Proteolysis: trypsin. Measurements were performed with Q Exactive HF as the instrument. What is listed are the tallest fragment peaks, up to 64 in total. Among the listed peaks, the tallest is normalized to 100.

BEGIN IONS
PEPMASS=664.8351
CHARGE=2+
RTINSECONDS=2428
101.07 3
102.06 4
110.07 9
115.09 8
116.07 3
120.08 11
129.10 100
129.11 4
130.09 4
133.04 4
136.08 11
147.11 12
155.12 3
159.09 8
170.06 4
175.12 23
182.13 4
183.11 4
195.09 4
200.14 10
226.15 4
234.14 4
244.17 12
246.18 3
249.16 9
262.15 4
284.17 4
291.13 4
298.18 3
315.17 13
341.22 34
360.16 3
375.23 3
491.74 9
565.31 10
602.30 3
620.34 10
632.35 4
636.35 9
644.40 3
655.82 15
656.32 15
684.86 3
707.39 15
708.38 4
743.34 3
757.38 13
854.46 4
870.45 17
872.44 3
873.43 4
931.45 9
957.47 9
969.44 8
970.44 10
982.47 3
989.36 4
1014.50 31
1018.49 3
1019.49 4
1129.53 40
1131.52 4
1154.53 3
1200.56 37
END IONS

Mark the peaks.
1129.53 [y10]; 1200.56 [y11]; 1014.50 [y9]; 175.12 [y1]; 870.45 [y7]; 707.39 [y6]; 656.32 [precursor-NH3^2]; 655.82 [precursor-H2O^2]; 315.17 [b3]; 136.08 [immonium Y]; 200.14 [b2]; 565.31 [y4]; 957.47 [y8]; 636.35 [y5]; 159.09 [immonium W]; 183.11 [b2-NH3]; 129.11 [immonium R]; 262.15 [y2]; 182.13 [b2-H2O]; 375.23 [y3]

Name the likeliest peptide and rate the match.
KADGSYAAW[+3.9949]LSR
Conf.: 90%
Alternatives: none

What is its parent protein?
Complement C4-A (C4A, P0C0L4), residues 1061 to 1072; number of other genes with the same peptide: 1.